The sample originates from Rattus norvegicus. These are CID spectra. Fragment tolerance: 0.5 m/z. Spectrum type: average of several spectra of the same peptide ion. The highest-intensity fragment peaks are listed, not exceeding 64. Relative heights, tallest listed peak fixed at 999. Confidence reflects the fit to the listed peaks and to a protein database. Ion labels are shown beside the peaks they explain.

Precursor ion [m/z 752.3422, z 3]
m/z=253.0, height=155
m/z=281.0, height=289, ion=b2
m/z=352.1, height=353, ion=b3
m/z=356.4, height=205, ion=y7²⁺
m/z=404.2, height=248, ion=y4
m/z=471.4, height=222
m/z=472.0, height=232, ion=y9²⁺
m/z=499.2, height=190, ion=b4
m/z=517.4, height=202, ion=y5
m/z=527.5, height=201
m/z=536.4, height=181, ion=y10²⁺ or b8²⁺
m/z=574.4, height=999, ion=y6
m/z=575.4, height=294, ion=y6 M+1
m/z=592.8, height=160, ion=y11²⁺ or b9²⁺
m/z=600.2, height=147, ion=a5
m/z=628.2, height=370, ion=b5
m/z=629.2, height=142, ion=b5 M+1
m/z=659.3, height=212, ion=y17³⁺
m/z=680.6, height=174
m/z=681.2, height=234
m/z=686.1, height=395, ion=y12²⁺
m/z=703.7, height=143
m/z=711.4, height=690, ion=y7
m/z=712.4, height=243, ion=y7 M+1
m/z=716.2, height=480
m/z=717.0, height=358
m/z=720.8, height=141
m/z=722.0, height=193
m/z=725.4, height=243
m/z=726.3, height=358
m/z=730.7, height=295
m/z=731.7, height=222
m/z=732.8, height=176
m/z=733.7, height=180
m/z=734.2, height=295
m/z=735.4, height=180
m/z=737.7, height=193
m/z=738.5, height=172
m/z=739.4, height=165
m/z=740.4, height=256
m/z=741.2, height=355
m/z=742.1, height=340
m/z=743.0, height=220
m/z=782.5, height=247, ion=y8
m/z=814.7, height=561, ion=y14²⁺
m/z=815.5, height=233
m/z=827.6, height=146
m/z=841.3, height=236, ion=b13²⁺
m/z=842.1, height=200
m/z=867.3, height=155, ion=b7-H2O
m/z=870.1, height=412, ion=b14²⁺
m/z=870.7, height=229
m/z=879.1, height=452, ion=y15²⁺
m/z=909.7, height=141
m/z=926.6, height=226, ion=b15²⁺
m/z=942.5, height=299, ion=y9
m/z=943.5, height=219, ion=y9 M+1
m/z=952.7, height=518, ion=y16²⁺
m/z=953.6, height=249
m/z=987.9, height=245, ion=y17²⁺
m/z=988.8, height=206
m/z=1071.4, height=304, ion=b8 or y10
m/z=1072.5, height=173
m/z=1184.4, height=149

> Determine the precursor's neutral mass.
2254.005 Da, i.e. (m/z − 1.00728) × 3.

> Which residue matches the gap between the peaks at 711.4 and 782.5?
Delta = 71.1; match: alanine (A) (residue mass 71.0).

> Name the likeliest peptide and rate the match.
  C[Pyro-carbamidomethyl]HAFEKEWIEC[Carbamidomethyl]AHGIGATR - 0.99

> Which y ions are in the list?
y4, y5, y6, y7, y8, y9, y12, y14, y15, y16 and y17.

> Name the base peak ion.
The identity of the m/z 574.4 peak is y6: the last 6 residues (GIGATR), charge 1+.

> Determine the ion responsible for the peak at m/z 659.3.
m/z 659.3: y17³⁺, the last 17 residues (AFEKEWIECAHGIGATR), charge 3+.